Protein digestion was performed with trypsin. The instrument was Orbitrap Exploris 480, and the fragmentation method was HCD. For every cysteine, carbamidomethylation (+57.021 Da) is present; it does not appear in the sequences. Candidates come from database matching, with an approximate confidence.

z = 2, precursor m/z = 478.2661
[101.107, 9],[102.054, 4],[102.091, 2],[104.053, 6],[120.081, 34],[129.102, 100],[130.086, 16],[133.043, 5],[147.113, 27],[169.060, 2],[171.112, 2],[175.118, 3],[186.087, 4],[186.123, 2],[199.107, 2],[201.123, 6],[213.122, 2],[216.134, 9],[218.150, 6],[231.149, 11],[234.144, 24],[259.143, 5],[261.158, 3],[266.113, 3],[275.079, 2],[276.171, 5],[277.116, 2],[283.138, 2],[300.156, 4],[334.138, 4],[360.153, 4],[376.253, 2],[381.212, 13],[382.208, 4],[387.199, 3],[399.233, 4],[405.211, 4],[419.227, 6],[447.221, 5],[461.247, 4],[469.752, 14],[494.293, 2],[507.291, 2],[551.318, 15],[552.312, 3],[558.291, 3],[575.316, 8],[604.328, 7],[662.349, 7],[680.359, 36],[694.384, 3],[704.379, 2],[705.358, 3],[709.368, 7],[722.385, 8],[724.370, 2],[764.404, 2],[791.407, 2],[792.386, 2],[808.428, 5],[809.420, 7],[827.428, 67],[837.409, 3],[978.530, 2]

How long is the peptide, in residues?
8 residues long.

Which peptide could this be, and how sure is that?
KFEGLFSK (near certain)

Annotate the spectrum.
| m/z | ion |
|---|---|
| 147.113 | y1 |
| 234.144 | y2 |
| 381.212 | y3 |
| 494.293 | y4 |
| 551.318 | y5 |
| 680.359 | y6 |
| 827.428 | y7 |
| 276.171 | b2 |
| 405.211 | b3 |
| 575.316 | b5 |
| 722.385 | b6 |
| 809.420 | b7 |
| 129.102 | y1-H2O |
| 130.086 | y1-NH3 |
| 216.134 | y2-H2O |
| 662.349 | y6-H2O |
| 259.143 | b2-NH3 |
| 387.199 | b3-H2O |
| 558.291 | b5-NH3 |
| 704.379 | b6-H2O |
| 705.358 | b6-NH3 |
| 791.407 | b7-H2O |
| 792.386 | b7-NH3 |
| 101.107 | a1 |
| 469.752 | parent-NH3^2+ |
| 171.112 | internal GL |
| 261.158 | internal LF |
| 277.116 | internal FE |
| 300.156 | internal EGL |
| 334.138 | internal FEG |
| 447.221 | internal FEGL |
| 102.054 | imm E |
| 120.081 | imm F |

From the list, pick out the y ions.
y1, y2, y3, y4, y5, y6 and y7.

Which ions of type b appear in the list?
b2, b3, b5, b6 and b7.

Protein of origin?
Transcription termination/antitermination protein NusA (nusA, Q1MN37, Rhizobium johnstonii), residues 484 to 491; the same sequence is also encoded elsewhere (other genes: 1).

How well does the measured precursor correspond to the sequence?
m/z (calc) = 478.2660; error = +0.2 ppm.